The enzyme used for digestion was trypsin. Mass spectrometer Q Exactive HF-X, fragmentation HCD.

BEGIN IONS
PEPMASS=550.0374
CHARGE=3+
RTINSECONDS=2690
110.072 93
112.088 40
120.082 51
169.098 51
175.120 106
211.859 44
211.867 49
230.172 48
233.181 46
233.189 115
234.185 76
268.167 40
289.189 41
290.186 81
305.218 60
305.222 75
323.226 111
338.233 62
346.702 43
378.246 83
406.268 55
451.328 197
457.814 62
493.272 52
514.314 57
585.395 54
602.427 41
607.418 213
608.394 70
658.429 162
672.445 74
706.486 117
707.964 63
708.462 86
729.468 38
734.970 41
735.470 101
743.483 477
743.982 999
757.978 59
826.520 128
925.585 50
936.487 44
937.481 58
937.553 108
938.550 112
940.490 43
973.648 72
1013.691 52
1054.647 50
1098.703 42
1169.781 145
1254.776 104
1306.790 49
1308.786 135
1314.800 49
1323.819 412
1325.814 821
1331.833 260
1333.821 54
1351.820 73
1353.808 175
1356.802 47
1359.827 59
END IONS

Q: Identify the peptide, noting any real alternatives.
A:
1. [TMTpro]-TLRPAVVGVK[TMTpro] (99%)

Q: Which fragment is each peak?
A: 112.088 -> immonium R-NH3, 305.218 -> intact tag, 338.233 -> b3++, 378.246 -> b4-NH3++, 406.268 -> b1, 451.328 -> y1, 607.418 -> y3, 658.429 -> b3-NH3, 706.486 -> y4, 826.520 -> b5-NH3, 925.585 -> b6-NH3, 973.648 -> y7, 1098.703 -> b8

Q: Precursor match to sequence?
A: Taking 550.0304 as the calculated m/z, the error equals +12.8 ppm.

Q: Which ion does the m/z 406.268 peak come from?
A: m/z 406.268 corresponds to b1, i.e. the first residue (T), charge 1+.